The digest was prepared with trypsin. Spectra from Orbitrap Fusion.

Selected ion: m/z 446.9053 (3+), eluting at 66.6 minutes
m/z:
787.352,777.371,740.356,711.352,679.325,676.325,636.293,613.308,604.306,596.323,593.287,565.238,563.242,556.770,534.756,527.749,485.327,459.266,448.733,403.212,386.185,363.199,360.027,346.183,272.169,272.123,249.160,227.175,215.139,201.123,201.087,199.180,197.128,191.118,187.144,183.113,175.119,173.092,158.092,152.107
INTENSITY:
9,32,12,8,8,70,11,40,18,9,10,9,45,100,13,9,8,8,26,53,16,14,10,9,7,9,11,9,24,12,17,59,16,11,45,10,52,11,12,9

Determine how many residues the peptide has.
A total of 11 residues.

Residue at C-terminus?
R (arginine).

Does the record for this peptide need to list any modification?
No reportable modification.

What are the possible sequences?
LLTDRFTESTR [0.99]

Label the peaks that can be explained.
175.12 → y1
363.20 → y3
593.29 → y5
740.36 → y6
448.73 → y7(2+)
556.77 → y9(2+)
613.31 → y10(2+)
227.18 → b2
158.09 → y1-17
604.31 → y10-18(2+)
199.18 → a2
187.14 → internal-LT-28
197.13 → internal-LT-18
215.14 → internal-LT

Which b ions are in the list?
b2.

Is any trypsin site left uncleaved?
1, located after R5.

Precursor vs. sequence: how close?
+0.1 ppm, based on a calculated m/z of 446.9053.

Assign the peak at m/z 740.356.
m/z 740.356 is identified as y6, representing the last 6 residues (FTESTR), charge 1+.